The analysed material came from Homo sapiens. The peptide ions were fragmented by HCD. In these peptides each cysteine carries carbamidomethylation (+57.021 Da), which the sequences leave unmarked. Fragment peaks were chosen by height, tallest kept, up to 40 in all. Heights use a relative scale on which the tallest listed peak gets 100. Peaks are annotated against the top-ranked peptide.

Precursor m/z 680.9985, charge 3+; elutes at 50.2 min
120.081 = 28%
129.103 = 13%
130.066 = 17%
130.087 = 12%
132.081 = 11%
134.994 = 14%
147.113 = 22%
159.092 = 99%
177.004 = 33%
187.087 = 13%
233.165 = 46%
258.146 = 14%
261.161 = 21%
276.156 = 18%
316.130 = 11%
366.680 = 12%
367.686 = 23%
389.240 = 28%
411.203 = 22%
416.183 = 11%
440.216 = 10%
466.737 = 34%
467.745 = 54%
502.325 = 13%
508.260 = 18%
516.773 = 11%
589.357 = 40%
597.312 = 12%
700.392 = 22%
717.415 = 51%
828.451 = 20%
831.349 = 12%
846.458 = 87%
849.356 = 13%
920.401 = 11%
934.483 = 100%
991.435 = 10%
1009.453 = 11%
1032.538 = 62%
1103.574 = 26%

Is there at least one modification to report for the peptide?
No, nothing to report.

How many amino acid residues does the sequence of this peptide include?
Length: 18 residues.

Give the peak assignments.
120.081 (Imm-F), 129.103 (y(1)-H2O), 130.087 (y(1)-NH3), 147.113 (y(1)), 159.092 (Imm-W), 233.165 (a(2)), 258.146 (y(2)-H2O), 261.161 (b(2)), 276.156 (y(2)), 316.130 (internal WE), 389.240 (y(3)), 502.325 (y(4)), 508.260 (y(8)-NH3++), 516.773 (y(8)++), 589.357 (y(5)), 700.392 (y(6)-NH3), 717.415 (y(6)), 828.451 (y(7)-H2O), 846.458 (y(7)), 849.356 (b(8)-H2O), 920.401 (b(9)-H2O), 991.435 (b(10)-H2O), 1009.453 (b(10)), 1032.538 (y(8)), 1103.574 (y(9))

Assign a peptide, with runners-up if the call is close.
LFSTEDSSAAWEQSLLEK (almost certain, 99%)

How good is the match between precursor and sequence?
Compared with the calculated m/z (680.9969), the error amounts to +2.4 ppm.